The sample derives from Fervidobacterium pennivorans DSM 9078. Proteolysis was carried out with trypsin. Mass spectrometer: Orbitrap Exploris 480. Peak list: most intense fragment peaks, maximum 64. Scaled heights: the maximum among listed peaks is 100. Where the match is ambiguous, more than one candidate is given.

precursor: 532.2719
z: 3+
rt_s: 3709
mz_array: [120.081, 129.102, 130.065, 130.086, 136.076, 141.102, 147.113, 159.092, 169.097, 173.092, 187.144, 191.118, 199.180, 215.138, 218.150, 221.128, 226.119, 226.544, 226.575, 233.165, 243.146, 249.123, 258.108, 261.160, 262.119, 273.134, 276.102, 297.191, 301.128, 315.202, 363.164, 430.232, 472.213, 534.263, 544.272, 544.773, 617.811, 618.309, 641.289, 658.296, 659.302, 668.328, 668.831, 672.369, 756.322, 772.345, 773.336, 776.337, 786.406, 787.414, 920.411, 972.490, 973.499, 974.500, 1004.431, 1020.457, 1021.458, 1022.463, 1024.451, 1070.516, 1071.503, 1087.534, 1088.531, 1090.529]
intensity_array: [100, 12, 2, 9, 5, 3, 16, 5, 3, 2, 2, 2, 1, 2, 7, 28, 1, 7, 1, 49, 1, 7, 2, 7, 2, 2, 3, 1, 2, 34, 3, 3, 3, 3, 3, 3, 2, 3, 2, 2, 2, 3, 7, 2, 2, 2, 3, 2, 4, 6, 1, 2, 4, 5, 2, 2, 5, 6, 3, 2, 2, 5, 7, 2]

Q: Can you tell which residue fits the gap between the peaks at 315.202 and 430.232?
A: The difference is 115.030, which corresponds to aspartate (D), residue mass 115.027.

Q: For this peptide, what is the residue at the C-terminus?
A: K, that is, lysine.

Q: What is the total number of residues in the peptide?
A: Its length is 13 residues.

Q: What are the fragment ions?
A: 147.113 -> y1, 218.150 -> y2, 315.202 -> y3, 430.232 -> y4, 672.369 -> y6, 786.406 -> y7, 972.490 -> y8, 261.160 -> b2, 129.102 -> y1-H2O, 130.086 -> y1-NH3, 297.191 -> y3-H2O, 1020.457 -> b8-NH3, 233.165 -> a2, 141.102 -> int PA-CO, 169.097 -> int PA, 187.144 -> int IT-CO, 215.138 -> int IT, 221.128 -> int TF-CO, 243.146 -> int NK, 249.123 -> int TF, 262.119 -> int FN, 273.134 -> int NW-CO, 301.128 -> int NW, 363.164 -> int TFN, 472.213 -> int NNKD, 120.081 -> immonium F, 159.092 -> immonium W

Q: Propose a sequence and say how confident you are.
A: FITFNWNNKDPAK
Confidence in the match: 0.99